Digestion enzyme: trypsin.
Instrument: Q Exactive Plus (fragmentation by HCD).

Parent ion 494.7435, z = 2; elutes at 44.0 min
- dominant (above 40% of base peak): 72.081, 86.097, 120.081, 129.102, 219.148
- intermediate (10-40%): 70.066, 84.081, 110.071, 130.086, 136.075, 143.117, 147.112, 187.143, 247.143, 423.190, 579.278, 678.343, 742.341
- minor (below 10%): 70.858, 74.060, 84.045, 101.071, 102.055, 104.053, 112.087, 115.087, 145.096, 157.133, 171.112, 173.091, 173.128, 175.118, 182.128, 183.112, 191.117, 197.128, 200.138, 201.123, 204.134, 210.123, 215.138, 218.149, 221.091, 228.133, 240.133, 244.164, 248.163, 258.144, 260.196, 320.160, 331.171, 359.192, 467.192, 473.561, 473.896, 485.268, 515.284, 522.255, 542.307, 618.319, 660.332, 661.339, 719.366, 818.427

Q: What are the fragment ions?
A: y1 +K 147.112 | y3 +M(+15.99)E 423.190 | y4 +V 522.255 | y5 +G 579.278 | y6 +Y 742.341 | b2 +FV 247.143 | y1-H2O 129.102 | y1-NH3 130.086 | y2-H2O 258.144 | y3-CH4SO 359.192 | y5-CH4SO 515.284 | y6-CH4SO 678.343 | a2 219.148 | YG internal 221.091 | VYG internal 320.160 | YGVM(+15.99) internal 467.192 | V immonium 72.081 | E-H2O immonium 84.045 | K-NH3 immonium 84.081 | E immonium 102.055 | M immonium 104.053 | F immonium 120.081 | Y immonium 136.075

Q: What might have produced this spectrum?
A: FVYGVM(+15.99)EK, probability 99%

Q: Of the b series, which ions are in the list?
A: b2.

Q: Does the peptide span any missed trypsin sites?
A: None were missed.